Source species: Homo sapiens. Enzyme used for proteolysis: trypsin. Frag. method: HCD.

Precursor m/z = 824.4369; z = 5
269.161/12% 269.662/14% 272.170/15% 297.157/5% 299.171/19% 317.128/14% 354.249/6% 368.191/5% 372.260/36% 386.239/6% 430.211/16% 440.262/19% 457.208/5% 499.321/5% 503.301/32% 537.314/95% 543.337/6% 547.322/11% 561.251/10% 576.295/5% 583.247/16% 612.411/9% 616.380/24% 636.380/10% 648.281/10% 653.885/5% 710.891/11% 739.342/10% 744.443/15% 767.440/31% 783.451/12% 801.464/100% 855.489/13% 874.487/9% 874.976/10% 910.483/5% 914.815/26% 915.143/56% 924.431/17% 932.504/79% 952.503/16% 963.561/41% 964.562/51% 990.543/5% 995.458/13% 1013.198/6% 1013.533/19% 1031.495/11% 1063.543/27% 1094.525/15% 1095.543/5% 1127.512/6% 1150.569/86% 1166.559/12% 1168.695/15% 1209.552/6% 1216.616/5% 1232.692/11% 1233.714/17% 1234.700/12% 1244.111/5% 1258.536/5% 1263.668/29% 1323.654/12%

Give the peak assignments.
int(GQL) 299.171; int(MGQ) 317.128; y3-H2O 354.249; y3 372.260; b3 386.239; int(MGQL) 430.211; b4 499.321; y4 503.301; int(PQGGQD) 583.247; b5 612.411; y5 616.380; b12++ 710.891; y6 744.443; b13++ 767.440; y7 801.464; b7 855.489; b15++ 874.487; b25+++ 914.815; b25+++ M+1 915.143; y8 932.504; b26+++ 952.503; y9 1063.543; y10 1150.569; b10 1168.695; y11 1263.668

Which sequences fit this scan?
KKEIIQDVTLHDLDVANARPQGGQDILSMMGQLMKPK - high, 98%

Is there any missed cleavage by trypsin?
2 found, after K1 and K2.